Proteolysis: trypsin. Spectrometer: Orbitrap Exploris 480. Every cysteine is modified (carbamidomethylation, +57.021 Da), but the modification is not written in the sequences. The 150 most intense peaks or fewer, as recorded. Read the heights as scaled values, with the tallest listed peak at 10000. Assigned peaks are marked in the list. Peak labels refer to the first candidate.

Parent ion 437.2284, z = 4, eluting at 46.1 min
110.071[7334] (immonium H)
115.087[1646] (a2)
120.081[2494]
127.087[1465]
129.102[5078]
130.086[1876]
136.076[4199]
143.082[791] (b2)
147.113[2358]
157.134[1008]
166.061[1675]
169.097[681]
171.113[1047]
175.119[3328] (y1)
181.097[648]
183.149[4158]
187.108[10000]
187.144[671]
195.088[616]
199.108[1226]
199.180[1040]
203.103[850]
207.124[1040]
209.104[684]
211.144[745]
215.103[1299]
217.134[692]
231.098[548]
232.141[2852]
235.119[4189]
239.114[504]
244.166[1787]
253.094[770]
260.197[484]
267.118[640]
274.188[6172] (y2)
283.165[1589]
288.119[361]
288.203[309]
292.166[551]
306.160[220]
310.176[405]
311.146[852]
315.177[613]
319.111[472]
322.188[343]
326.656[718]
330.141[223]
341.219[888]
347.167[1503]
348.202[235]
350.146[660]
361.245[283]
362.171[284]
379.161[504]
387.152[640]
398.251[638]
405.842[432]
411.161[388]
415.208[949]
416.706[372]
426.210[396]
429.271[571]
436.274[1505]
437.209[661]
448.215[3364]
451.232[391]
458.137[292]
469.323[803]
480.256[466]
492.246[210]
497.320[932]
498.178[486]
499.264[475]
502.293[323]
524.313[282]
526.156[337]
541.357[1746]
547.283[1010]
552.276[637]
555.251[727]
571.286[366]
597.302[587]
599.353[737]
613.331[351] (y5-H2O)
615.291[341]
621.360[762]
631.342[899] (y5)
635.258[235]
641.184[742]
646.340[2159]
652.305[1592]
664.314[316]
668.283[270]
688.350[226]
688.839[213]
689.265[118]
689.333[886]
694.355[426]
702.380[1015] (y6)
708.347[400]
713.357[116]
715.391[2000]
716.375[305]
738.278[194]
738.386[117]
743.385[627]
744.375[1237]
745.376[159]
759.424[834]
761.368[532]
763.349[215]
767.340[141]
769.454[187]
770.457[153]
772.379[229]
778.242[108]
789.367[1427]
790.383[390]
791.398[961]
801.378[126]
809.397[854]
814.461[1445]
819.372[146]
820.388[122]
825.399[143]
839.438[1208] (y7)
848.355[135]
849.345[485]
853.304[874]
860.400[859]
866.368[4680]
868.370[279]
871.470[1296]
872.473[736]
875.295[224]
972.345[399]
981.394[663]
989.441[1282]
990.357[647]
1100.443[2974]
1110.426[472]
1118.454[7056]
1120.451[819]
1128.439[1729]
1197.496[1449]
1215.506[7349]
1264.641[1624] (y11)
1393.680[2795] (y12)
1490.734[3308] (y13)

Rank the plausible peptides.
AAIPEGRPDHAEIDVR, 0.99